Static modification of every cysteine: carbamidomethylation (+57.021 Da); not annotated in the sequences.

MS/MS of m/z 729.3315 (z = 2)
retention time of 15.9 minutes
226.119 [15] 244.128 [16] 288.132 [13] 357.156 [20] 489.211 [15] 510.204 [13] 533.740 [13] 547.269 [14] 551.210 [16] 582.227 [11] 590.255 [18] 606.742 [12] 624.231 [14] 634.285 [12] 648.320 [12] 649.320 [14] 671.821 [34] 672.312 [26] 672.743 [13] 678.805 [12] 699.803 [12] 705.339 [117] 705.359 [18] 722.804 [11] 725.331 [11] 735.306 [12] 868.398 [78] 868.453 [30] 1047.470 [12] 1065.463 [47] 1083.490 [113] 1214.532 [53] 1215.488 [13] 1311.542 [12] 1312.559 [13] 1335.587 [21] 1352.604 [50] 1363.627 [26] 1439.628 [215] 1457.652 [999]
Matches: {"DKMNTYGTGDEVK": 0.99}
PTMs: none
Theoretical neutral mass: 1456.6504 Da
Precursor mass error: -1.3 ppm
Share of listed intensity explained: 71%
Backbone bonds with an ion: 10 of 12
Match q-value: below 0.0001
Residues whose order the peaks leave open: G9-E11
Fragment assignments: 226.119 is b_2-H2O, 244.128 is b_2, 357.156 is b_3-H2O, 489.211 is b_4, 533.740 is y_10-NH3++, 547.269 is y_5, 590.255 is b_5, 606.742 is b_11++, 648.320 is y_6, 671.821 is y_12++, 705.339 is y_7, 735.306 is b_6-H2O, 868.398 is y_8, 1083.490 is y_10, 1214.532 is y_11, 1311.542 is b_12, 1457.652 is parent

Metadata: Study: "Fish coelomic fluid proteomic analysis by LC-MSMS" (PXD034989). Peptides were generated by digestion with trypsin. Acquisition instrument: timsTOF Pro.